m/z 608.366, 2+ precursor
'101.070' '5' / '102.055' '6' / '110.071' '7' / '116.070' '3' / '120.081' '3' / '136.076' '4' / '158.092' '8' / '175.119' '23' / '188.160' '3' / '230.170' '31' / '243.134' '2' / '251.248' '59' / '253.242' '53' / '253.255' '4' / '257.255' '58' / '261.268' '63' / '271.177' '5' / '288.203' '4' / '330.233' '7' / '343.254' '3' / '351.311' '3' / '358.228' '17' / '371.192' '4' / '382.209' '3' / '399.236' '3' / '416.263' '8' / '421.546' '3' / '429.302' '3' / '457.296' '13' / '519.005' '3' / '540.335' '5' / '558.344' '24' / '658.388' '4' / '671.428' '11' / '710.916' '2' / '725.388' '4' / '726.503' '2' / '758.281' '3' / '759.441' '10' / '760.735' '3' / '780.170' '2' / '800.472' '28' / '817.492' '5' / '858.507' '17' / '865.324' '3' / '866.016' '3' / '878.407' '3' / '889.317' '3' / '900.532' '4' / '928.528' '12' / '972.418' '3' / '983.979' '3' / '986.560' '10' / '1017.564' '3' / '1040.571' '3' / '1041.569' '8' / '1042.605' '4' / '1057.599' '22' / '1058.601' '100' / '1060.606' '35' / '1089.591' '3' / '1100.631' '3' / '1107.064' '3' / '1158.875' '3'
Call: [+229.1629]-QVTLEQLR (99%)
Monoisotopic mass: 1214.7186 Da | Backbone bonds with an ion: 7 of 7 | From protein: Coiled-coil domain-containing protein 6 (MGAL_10B034825, A0A8B6BTM7) | Protein positions: 162-169 | Neutral mass: 1214.717 Da
Fragment matches:
* 230.170 = intact tag
* 800.472 = b5
* 558.344 = b3
* 175.119 = y1
* 858.507 = y7
* 358.228 = b1
* 457.296 = b2
* 928.528 = b6
* 671.428 = b4
* 759.441 = y6
* 158.092 = y1-NH3
* 416.263 = y3
* 330.233 = a1
* 102.055 = imm. E
* 101.070 = imm. Q
* 271.177 = y2-NH3
* 540.335 = b3-H2O
* 900.532 = a6
* 658.388 = y5
* 371.192 = internal LEQ
* 288.203 = y2
* 399.236 = y3-NH3
* 429.302 = a2

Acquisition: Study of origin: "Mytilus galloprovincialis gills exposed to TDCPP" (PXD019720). Sample origin: Mytilus galloprovincialis. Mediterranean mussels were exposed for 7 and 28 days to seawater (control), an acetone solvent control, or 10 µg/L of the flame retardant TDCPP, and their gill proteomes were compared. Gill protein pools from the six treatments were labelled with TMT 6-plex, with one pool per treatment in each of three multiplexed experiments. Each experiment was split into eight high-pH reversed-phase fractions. Digestion protease: trypsin. Acquisition instrument: LTQ Orbitrap Elite.